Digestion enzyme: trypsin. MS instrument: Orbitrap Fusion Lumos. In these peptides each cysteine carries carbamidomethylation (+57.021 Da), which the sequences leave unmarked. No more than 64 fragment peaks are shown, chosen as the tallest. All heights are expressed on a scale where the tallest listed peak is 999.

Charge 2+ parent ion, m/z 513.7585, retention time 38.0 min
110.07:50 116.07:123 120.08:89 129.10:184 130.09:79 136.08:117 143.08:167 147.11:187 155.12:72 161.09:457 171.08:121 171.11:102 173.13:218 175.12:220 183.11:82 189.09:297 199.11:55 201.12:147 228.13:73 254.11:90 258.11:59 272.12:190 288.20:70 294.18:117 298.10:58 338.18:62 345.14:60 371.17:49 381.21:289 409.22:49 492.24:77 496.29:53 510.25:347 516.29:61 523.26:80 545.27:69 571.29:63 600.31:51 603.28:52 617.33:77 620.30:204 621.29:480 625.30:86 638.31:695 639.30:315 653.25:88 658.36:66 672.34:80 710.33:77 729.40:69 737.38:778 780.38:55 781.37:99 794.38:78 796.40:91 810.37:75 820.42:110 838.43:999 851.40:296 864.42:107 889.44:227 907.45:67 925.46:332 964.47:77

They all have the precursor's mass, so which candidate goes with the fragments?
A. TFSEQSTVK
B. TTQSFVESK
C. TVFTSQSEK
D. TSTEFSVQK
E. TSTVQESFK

Answer: E, TSTVQESFK. Matches (b and y ions) = 2 for A, 2 for B, 3 for C, 5 for D and 9 for E.

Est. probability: 99%
Interpreted peaks: y7 838.43; y6 737.38; y5 638.31; y5-17 621.29; a2 161.09; y4 510.25; y8 925.46; b2 189.09; y3 381.21; TV-28 internal 173.13; y5-18 620.30; b3-18 272.12; y1 147.11; y1-18 129.10; TV internal 201.12; b2-18 171.08; y2 294.18; y7-18 820.42; Imm-F 120.08; TV-18 internal 183.11; y1-17 130.09; y4-18 492.24; VQ internal 228.13; y8-18 907.45; QES internal 345.14; QE internal 258.11